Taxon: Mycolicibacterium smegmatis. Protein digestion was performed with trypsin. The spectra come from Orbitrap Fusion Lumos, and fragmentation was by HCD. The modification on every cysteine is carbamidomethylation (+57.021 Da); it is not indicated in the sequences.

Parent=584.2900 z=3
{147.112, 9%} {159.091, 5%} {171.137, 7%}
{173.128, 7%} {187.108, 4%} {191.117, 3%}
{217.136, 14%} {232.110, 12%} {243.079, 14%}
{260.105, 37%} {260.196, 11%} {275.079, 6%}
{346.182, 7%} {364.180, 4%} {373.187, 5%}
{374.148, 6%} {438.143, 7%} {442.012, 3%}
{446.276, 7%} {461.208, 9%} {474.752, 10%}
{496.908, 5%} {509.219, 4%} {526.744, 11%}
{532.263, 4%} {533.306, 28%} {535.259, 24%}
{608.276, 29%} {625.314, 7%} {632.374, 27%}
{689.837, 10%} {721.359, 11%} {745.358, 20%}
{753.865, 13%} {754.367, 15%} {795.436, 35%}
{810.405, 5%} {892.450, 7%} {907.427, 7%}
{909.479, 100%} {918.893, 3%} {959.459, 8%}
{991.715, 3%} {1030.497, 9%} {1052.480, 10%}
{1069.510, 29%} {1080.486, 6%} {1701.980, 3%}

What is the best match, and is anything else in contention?
RMLQESVDALFDNGR
Confidence in the match: very strong, 98%

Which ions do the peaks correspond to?
346.182 [y3+] | 364.180 [b6-H2O++] | 373.187 [b6++] | 461.208 [y4+] | 608.276 [y5+] | 721.359 [y6+] | 745.358 [b6+] | 907.427 [y8+] | 959.459 [b8+] | 1030.497 [b9+]
Further peaks fit a co-eluting peptide: VCNYVSWIK (2+), giving 147.112 [y1+] | 260.105 [b2+] | 260.196 [y2+] | 374.148 [b3+] | 446.276 [y3+] | 533.306 [y4+] | 632.374 [y5+] | 795.436 [y6+] | 909.479 [y7+] | 1069.510 [y8+]